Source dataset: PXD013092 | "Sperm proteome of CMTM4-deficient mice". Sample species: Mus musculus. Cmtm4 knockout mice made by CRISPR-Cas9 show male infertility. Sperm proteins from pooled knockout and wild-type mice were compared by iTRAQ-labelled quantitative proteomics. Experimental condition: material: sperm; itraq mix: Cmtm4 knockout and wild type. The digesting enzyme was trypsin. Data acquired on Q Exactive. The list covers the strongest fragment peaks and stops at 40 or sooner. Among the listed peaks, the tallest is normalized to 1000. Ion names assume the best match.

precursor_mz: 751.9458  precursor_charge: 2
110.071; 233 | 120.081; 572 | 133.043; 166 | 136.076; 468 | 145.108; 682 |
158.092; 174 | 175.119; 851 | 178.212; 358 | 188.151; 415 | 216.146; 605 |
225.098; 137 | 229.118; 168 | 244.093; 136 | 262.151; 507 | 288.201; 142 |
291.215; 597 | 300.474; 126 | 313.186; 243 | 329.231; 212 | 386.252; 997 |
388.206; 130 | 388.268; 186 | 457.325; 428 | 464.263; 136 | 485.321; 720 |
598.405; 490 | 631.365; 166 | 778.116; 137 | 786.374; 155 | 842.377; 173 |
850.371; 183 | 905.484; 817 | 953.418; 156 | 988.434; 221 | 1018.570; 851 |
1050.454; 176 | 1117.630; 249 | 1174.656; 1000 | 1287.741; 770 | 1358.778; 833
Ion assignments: {"175.12": "y1+", "262.15": "y2+", "905.48": "y7+", "1018.57": "y8+", "1117.63": "y9+", "1174.66": "y10+", "1287.74": "y11+", "216.15": "b1+", "329.23": "b2+", "386.25": "b3+", "485.32": "b4+", "598.41": "b5+", "158.09": "y1-NH3+", "188.15": "a1+", "457.33": "a4+", "313.19": "internal-LAQ", "145.11": "whole tag"}
Peptide: (itraq4)-ALGVLAQLIW(diox)SR
Chance of being right: 80%